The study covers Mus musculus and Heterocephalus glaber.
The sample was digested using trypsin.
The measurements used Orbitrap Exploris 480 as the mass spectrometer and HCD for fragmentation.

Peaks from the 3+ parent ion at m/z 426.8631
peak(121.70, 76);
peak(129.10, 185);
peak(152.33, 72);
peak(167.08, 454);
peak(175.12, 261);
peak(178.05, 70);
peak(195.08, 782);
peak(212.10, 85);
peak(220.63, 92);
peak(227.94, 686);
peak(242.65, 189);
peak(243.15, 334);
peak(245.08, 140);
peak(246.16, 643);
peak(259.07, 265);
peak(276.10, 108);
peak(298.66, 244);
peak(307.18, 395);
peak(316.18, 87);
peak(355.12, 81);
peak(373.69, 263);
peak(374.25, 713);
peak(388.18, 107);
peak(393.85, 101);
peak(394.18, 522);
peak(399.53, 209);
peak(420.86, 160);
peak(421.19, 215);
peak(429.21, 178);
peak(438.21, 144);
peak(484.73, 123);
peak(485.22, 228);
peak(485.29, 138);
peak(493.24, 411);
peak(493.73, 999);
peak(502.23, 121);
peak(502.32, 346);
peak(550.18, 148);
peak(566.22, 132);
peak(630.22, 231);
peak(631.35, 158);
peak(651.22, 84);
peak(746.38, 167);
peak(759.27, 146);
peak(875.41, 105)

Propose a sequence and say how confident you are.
{"QM[+15.9949]QEDEQKAR": "almost certain"}

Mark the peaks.
y1 at 175.12 | b2-CH4SO at 212.10 | y4-NH3 2+ at 243.15 | ED internal at 245.08 | y2 at 246.16 | b2-NH3 at 259.07 | b2 at 276.10 | y5-H2O 2+ at 307.18 | y5 2+ at 316.18 | y6 2+ at 373.69 | y3 at 374.25 | prec-H2O 3+ at 420.86 | prec-NH3 3+ at 421.19 | y7-H2O 2+ at 429.21 | y7 2+ at 438.21 | y4-NH3 at 485.29 | y8-H2O 2+ at 493.24 | y8-NH3 2+ at 493.73 | b5-H2O at 630.22 | y5 at 631.35 | y6 at 746.38 | b6-H2O at 759.27 | y7 at 875.41

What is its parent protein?
Paralemmin-1 (Palm, Q9Z0P4, Mus musculus), residues 73 to 82.

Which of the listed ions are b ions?
b2.

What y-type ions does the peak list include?
y1, y2, y3, y5, y6 and y7.

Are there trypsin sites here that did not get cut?
The peptide has 1, after K8.